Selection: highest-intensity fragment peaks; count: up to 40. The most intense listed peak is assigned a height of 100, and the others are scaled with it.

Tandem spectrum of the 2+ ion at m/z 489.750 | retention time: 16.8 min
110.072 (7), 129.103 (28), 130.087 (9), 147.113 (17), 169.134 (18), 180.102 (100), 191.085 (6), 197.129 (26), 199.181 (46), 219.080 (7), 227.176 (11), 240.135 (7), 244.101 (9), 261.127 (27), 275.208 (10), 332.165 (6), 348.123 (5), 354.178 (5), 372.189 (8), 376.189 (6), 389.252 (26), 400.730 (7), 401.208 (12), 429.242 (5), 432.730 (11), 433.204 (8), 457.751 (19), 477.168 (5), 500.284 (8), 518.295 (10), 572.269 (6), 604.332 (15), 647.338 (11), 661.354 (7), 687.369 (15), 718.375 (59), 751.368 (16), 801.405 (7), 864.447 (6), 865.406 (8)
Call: LM[Oxidation]AEEK[GG]K
Confidence: 50%
Close rivals: IM[Oxidation]AEEK[GG]K, 50%
Mass alone cannot separate the I and L versions.
Fragment assignments for the leading candidate:
| m/z | ion |
|---|---|
| 718.38 | y5 |
| 129.10 | y1-H2O |
| 261.13 | b2 |
| 197.13 | b2-CH4SO |
| 389.25 | y2 |
| 457.75 | precursor-CH4SO(2+) |
| 147.11 | y1 |
| 401.21 | y6-CH4SO(2+) |
| 647.34 | y4 |
| 518.30 | y3 |
| 130.09 | y1-NH3 |
| 865.41 | y6 |
| 433.20 | y6(2+) |
| 500.28 | y3-H2O |
| 572.27 | int(AEEK[GG]) |
| 332.17 | b3 |
| 348.12 | int(M[Oxidation]AE) |
| 477.17 | int(M[Oxidation]AEE) |

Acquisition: The sample derives from Homo sapiens. Lysis in SDC buffer, reduction/alkylation, trypsin/LysC digestion; basic reversed-phase fractionation into 96 fractions concatenated into pools; K-ε-GG antibody diGly enrichment; nanoLC (50 cm C18) on Q Exactive HF-X, DDA Top12 HCD for library. Recorded for this sample: strain: U2OS; material: cells; treatment: MG132 (proteasome inhibitor); dose: 10 µM; time: 4 h; medium: DMEM with 10% fetal bovine serum; extract: diGly (K-ε-GG) antibody enrichment; fraction: pool P2. Proteins were cut into peptides with trypsin. Fragmentation mode: HCD.